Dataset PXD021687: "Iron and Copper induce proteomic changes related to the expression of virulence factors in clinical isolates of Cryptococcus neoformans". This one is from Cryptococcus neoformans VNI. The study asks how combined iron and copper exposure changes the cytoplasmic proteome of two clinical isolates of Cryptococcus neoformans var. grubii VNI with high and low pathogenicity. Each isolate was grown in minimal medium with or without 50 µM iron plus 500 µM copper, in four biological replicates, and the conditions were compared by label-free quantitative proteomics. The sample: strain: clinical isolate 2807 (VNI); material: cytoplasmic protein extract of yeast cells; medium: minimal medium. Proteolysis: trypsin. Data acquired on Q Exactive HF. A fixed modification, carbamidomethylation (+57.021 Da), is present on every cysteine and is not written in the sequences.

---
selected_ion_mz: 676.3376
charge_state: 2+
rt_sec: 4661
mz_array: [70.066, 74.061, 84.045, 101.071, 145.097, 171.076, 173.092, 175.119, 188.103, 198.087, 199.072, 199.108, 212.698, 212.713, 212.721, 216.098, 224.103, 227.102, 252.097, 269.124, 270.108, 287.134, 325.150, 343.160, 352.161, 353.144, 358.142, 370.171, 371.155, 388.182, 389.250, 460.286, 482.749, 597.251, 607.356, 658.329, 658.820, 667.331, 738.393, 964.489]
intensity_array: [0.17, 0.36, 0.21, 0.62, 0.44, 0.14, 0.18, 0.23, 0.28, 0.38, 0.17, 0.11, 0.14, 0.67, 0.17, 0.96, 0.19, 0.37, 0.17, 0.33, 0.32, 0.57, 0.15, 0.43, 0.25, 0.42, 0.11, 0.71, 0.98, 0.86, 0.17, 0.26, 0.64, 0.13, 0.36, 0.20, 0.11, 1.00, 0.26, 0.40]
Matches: {"QSATPEMFATLR": 0.99}
Molecular formula: C58H94N16O19S; Monoisotopic mass: 1350.6602 Da; Precursor mass error: +0.3 ppm; Cleavages seen: 8 of 11; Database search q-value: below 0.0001; Taxon: Cryptococcus neoformans; Measured neutral mass: 1350.661 Da; Stretches of unproven order: Q1-S2, P5-E6, T10-L11
Fragment ions: Imm-P (70.066), Imm-T (74.061), Imm-E-H2O (84.045), a1 (101.071), int AT-CO (145.097), int AT (173.092), y1 (175.119), a2 (188.103), b2-H2O (198.087), b2-NH3 (199.072), int TP (199.108), b2 (216.098), int PE (227.102), b3-H2O (269.124), b3-NH3 (270.108), b3 (287.134), int PEM (358.142), b4-H2O (370.171), b4-NH3 (371.155), b4 (388.182), y3 (389.250), y4 (460.286), y8^2 (482.749), b6-NH3 (597.251), y5 (607.356), p-H2O^2 (667.331), y6 (738.393), y8 (964.489)